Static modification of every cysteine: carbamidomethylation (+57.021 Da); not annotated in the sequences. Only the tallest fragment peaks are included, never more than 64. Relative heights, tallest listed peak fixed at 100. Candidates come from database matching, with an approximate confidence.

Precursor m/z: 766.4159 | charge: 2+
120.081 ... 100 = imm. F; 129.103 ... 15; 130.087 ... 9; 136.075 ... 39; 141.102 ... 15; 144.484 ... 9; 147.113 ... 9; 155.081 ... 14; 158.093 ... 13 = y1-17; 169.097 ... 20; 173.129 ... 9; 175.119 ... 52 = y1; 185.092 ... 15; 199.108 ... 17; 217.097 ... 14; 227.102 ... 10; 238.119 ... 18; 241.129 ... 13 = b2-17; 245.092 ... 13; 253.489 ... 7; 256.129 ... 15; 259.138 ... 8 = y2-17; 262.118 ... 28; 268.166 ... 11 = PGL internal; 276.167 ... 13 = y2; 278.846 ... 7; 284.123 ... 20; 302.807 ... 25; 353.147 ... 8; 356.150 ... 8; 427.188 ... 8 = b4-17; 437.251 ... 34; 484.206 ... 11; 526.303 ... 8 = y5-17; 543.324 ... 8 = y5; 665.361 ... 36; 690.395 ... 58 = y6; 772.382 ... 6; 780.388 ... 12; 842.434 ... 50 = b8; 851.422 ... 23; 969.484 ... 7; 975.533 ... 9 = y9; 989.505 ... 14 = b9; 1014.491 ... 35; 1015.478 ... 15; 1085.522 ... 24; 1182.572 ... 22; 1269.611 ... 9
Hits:
  TRDALVADFPGLTR | probable, 90%
Modified residues: none | Molecular formula: C67H110N20O21 | Precursor mass error: +1.2 ppm | Backbone bonds with an ion: 5 of 13 | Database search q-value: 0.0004 | Protein's organism: Proteus mirabilis | Measured neutral mass: 1530.817 Da
Likely also present: FNSPAYADIDYVR, 2+, precursor 765.86. Ions: b2 262.118, y3 437.251, y5 665.361, y6 780.388, y7 851.422, y8 1014.491, y9 1085.522, y10 1182.572, y11 1269.611

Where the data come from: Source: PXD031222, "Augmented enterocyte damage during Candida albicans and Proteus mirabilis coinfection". Species in the dataset: Candida albicans and Proteus mirabilis HI4320. The sample: strain: HI4320; medium: KBM cell culture medium; treatment: none (unconditioned medium); time: 5 h. Protease used: trypsin. The experiment used Q Exactive HF as its mass spectrometer.